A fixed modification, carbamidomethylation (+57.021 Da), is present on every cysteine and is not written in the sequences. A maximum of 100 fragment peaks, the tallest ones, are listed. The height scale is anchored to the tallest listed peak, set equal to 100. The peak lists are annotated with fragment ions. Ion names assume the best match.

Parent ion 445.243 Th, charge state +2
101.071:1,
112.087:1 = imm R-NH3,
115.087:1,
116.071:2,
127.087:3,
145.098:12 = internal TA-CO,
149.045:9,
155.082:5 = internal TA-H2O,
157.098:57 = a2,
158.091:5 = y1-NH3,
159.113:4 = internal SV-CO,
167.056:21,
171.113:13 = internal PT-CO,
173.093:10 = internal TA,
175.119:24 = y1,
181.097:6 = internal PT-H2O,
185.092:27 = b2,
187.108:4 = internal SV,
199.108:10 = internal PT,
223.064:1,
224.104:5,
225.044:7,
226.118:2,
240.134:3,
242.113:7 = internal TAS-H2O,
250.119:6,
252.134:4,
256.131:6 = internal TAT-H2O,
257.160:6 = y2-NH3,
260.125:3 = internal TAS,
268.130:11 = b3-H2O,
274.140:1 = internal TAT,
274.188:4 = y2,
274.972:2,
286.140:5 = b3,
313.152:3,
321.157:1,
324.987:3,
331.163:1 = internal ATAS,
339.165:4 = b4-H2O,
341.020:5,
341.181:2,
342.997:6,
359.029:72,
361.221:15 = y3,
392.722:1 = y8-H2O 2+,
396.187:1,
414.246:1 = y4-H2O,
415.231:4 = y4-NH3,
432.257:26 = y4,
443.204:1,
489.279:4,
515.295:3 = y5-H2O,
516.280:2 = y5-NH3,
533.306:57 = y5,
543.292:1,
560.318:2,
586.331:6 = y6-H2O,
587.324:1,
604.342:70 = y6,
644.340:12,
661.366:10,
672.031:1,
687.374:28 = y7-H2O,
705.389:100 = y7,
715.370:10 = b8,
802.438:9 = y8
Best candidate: SPTATASVR (very strong, 99%)
Elemental formula: C36H64N12O14 | Calculated monoisotopic mass: 888.4665 Da | Matched intensity: 74% | Backbone bonds with an ion: 8 of 8 | Precursor neutral mass: 888.471 Da | Order not shown by the fragments: none

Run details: Experimental condition: material: cell pellet. Digestion: trypsin. The instrument was Q Exactive.